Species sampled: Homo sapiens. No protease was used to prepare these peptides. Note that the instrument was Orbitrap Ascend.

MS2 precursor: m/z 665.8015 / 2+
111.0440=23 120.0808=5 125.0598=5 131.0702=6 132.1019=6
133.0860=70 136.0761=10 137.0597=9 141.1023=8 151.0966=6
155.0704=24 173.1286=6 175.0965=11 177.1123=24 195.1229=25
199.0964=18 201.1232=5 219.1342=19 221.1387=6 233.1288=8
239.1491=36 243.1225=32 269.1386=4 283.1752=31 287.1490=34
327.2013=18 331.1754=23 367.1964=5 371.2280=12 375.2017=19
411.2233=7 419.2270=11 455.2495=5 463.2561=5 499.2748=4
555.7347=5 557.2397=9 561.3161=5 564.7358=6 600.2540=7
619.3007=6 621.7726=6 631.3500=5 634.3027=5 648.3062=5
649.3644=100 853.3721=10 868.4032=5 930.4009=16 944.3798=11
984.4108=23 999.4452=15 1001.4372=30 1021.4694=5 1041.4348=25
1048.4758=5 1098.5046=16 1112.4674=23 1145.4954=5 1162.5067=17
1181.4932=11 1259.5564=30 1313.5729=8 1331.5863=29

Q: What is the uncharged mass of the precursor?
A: Using (m/z − 1.00728) × 2, the mass is 1329.588 Da.

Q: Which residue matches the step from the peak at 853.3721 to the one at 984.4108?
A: Taking the difference yields 131.0387, in agreement with methionine (M), residue mass 131.0405.

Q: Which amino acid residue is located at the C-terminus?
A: Leucine or isoleucine (L/I).

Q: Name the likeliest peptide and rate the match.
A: APYMRSM[+15.9949]MQSL
Posterior probability: 95%

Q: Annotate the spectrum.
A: 1259.5564 = y10, 1112.4674 = b9, 984.4108 = b8, 219.1342 = y2, 1162.5067 = y9, 1098.5046 = y9-CH4SO, 999.4452 = y8, 1181.4932 = b10-H2O, 136.0761 = imm. Y, 853.3721 = b7, 141.1023 = a2, 600.2540 = b10++, 132.1019 = y1, 619.3007 = b5, 621.7726 = y10-NH3++, 648.3062 = y6-CH4SO, 201.1232 = y2-H2O, 868.4032 = y7, 1048.4758 = b9-CH4SO